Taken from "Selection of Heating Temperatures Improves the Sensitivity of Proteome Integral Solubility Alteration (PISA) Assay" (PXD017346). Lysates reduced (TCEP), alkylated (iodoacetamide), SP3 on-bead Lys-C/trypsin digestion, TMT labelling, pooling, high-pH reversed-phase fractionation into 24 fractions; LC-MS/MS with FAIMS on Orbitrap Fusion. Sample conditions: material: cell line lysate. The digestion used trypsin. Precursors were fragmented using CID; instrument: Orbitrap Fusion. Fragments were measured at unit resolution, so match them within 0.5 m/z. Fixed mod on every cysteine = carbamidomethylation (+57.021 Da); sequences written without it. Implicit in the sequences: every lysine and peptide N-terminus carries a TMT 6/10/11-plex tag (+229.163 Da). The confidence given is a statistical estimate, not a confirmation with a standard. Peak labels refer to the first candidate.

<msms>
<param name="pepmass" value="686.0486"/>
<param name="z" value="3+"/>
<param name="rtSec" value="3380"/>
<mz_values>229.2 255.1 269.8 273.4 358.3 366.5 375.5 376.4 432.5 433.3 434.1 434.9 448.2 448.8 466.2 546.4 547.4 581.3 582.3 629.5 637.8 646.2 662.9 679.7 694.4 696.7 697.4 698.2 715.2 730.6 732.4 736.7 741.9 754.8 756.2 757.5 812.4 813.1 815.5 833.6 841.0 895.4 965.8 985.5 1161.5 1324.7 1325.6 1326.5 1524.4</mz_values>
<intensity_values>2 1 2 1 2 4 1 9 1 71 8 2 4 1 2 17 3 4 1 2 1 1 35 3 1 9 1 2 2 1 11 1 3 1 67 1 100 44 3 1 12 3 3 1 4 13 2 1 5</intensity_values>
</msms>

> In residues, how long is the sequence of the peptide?
Residues: 14.

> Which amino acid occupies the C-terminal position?
Lysine, i.e. K.

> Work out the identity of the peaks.
812.4 b12++
433.3 y2
756.2 b11++
662.9 b10++
546.4 y3 or y7++
1324.7 b10
732.4 y4
376.4 y1
696.7 b4
434.1 y2 isotope
1161.5 b9
581.3 b9++
965.8 b7
895.4 y5
1325.6 b10 isotope

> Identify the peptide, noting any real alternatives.
FVGYPGDPVYWLGK (prob. 99%)

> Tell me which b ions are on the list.
b4, b7, b9, b10, b11 and b12.